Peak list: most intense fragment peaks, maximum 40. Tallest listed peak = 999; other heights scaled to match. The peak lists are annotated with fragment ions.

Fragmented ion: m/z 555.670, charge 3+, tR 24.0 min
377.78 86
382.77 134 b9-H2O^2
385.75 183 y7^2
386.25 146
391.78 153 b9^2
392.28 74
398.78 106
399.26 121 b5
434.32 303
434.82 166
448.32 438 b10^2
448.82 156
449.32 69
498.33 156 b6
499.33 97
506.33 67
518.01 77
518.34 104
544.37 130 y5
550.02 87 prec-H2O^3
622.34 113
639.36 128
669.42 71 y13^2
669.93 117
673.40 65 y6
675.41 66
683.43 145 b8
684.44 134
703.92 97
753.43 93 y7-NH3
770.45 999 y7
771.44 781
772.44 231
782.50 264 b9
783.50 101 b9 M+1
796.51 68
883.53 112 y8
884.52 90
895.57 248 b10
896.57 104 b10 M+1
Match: GAAKAVGKVIPELNGKL (firm, 99%)
Calculated mass: 1663.9985 Da; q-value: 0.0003; Precursor neutral mass: 1663.988 Da; Termini: one end was not made by the enzyme; Order not shown by the fragments: G1-K4, G7-K8, L13-L17

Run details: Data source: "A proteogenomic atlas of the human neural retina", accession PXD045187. Species: Homo sapiens. The sample: material: neural retina; clinical group: healthy (no visual impairment). Cleaved with chymotrypsin. Source instrument: timsTOF Pro 2. Fragment masses are of low resolution, good to about 0.5 m/z.